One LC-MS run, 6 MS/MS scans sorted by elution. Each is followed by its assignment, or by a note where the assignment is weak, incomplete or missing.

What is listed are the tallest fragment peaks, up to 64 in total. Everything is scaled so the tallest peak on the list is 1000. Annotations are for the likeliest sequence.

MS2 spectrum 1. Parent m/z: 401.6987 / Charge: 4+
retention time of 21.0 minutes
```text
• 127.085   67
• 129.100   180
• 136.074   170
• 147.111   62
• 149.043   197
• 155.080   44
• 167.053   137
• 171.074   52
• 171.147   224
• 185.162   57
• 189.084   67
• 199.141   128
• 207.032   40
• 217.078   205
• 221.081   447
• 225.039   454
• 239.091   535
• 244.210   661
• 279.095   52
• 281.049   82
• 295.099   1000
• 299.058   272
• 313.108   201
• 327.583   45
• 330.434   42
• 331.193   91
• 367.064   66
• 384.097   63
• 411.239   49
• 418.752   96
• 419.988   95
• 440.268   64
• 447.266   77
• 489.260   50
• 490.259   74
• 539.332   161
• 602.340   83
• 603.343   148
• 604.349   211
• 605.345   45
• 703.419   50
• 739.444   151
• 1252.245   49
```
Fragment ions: {"147.111": "y(1) +K", "440.268": "y(3) +HR", "539.332": "y(4) +V", "739.444": "y(6) +SI", "418.752": "y(7)++ +P", "447.266": "y(8)++ +G", "217.078": "b(2) +SE", "129.100": "y(1)-H2O", "189.084": "a(2)", "136.074": "Imm-Y"}
Interpretation: SEYDESGPSIVHRK [probable]
Modified residues: none; Bond coverage: 7 of 13; Measured neutral mass: 1602.766 Da

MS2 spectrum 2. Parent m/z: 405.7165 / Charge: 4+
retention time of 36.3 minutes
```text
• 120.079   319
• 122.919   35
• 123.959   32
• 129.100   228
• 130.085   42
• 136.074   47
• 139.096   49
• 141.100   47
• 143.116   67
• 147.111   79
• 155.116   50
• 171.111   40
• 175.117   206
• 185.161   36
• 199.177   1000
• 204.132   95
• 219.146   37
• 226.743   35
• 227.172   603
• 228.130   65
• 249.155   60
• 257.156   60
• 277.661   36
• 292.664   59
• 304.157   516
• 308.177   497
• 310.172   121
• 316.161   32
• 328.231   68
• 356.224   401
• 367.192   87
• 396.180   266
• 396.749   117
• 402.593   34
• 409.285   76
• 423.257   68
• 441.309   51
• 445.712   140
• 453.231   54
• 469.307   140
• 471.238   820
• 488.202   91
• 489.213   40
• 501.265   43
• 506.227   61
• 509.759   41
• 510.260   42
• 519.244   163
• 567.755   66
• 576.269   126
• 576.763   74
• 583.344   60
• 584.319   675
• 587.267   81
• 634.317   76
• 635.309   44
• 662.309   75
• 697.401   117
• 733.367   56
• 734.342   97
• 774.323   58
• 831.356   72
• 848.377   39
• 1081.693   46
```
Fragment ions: {"175.117": "y(1) +R", "304.157": "y(2) +E", "396.180": "y(6)++", "445.712": "y(7)++ +V", "519.244": "y(8)++ +F", "576.269": "y(9)++ +N", "356.224": "b(4)", "469.307": "b(5) +I", "583.344": "b(6) +N", "774.323": "y(6)-NH3", "567.755": "y(9)-NH3++", "328.231": "a(4)", "441.309": "a(5)", "228.130": "internal GVA", "488.202": "internal TRDD", "120.079": "Imm-F"}
Interpretation: KGVAINFVTRDDER [secure]
Modified residues: none; Bond coverage: 7 of 13; Measured neutral mass: 1618.837 Da

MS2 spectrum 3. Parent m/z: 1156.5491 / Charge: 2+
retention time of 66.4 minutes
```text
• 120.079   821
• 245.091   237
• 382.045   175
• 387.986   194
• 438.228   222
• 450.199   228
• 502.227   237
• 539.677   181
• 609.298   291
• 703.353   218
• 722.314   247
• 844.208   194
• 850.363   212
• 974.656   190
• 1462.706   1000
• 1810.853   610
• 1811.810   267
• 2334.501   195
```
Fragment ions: {"703.353": "y(6)", "1462.706": "y(13)", "1810.853": "y(16) +GYQ", "245.091": "b(2) +M(+15.99)P", "502.227": "b(5) +SAV", "722.314": "b(7) +GY", "850.363": "b(8) +Q", "438.228": "b(5)-CH4SO"}
Interpretation: M(+15.99)PSAVGYQPTLSTEMGTLQER [uncertain]
Measured neutral mass: 2311.084 Da

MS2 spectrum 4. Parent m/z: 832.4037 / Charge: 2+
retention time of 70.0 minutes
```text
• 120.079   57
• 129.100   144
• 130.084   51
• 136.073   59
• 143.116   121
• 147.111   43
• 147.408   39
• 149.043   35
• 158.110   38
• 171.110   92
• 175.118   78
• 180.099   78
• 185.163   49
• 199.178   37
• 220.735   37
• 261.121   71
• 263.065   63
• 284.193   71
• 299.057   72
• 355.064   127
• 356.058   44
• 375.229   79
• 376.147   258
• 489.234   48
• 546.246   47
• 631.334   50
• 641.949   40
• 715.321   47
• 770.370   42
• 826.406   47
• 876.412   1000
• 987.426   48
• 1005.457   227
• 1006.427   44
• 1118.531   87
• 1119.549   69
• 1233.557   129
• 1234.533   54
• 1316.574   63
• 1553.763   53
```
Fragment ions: {"175.118": "y(1) +R", "375.229": "y(3) +SL", "876.412": "y(8)", "1005.457": "y(9) +E", "1118.531": "y(10) +L", "1233.557": "y(11) +D", "171.110": "b(2) +AV", "284.193": "b(3) +L", "546.246": "b(5) +M(+15.99)D", "770.370": "b(7)-H2O", "143.116": "a(2)", "261.121": "internal LM(+15.99)", "263.065": "internal M(+15.99)D", "376.147": "internal LM(+15.99)D", "489.234": "internal LM(+15.99)DL"}
Interpretation: AVLM(+15.99)DLEPGTMDSLR [uncertain]; else AVLM(+15.99)DLEPGTMDSIR [uncertain]
I/L variants: identical fragment masses.
Measured neutral mass: 1662.793 Da

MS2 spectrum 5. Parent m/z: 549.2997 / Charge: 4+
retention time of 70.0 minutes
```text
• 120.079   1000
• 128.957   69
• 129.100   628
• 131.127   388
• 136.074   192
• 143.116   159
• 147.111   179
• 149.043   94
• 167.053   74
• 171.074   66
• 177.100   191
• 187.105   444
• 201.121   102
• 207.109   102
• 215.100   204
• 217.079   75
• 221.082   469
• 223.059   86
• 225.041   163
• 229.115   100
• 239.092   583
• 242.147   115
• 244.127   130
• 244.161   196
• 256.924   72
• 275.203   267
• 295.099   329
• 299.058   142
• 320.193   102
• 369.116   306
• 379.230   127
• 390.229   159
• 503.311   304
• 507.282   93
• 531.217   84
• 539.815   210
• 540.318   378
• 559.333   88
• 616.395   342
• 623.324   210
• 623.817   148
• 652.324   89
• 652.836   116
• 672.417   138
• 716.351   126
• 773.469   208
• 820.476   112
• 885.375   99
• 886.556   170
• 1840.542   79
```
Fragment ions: {"147.111": "y(1) +K", "275.203": "y(2) +K", "390.229": "y(3) +D", "503.311": "y(4) +L", "616.395": "y(5) +I", "820.476": "y(7) +GF", "540.318": "b(6)", "623.324": "b(12)++", "716.351": "b(14)++ +EG", "129.100": "y(1)-H2O", "187.105": "y(3)-NH3++", "120.079": "Imm-F"}
Interpretation: KPGGSLKDSFLDEGFILDKK [probable]
Modified residues: none; Bond coverage: 9 of 19; Measured neutral mass: 2193.170 Da

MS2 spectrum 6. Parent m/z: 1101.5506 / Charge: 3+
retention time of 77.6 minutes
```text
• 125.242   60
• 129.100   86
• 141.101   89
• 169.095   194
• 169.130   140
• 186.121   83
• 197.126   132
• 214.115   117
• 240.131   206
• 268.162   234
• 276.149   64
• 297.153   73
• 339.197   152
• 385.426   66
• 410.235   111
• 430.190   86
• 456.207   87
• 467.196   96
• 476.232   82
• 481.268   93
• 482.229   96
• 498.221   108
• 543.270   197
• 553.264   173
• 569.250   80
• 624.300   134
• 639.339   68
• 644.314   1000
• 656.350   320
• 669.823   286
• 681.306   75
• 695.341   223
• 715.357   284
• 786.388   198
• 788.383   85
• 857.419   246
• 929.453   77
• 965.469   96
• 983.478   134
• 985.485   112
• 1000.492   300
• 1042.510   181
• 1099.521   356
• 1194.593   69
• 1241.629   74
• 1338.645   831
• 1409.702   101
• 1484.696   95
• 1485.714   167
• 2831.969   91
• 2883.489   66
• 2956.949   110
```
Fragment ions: {"276.149": "y(2) +EK", "476.232": "y(4) +AE", "644.314": "y(6) +PA", "715.357": "y(7) +A", "786.388": "y(8) +A", "857.419": "y(9) +A", "985.485": "y(11) +GA", "1042.510": "y(12) +G", "1099.521": "y(13) +G", "1338.645": "y(16) +PAA", "669.823": "y(16)++", "1409.702": "y(17) +A", "214.115": "b(2) +NV", "430.190": "b(4) +TD", "543.270": "b(5) +L", "656.350": "b(6) +I", "1000.492": "b(9) +MNV", "1484.696": "b(17)", "129.100": "y(1)-H2O", "965.469": "y(24)-NH3++", "1485.714": "y(36)-H2O++", "297.153": "b(3)-H2O", "639.339": "b(6)-NH3", "983.478": "b(9)-NH3", "186.121": "a(2)", "141.101": "internal AP-CO", "169.095": "internal AP", "169.130": "internal PV-CO", "197.126": "internal PV", "240.131": "internal AAP", "268.162": "internal APV", "339.197": "internal APVA", "410.235": "internal PVAAA", "481.268": "internal PVAAAA"}
Interpretation: NVTDLIMNVGAGGGGGAPVAAAAPAAGGGAAAAPAAEEK [probable]
Modified residues: none; Bond coverage: 17 of 38; Measured neutral mass: 3301.630 Da

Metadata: Derived from Arabidopsis thaliana. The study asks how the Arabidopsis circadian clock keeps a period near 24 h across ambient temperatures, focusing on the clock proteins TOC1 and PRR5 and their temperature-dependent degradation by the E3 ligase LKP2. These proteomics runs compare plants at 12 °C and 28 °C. Digestion protease: trypsin. The instrument in this experiment was Orbitrap Exploris 480; ions were fragmented by HCD.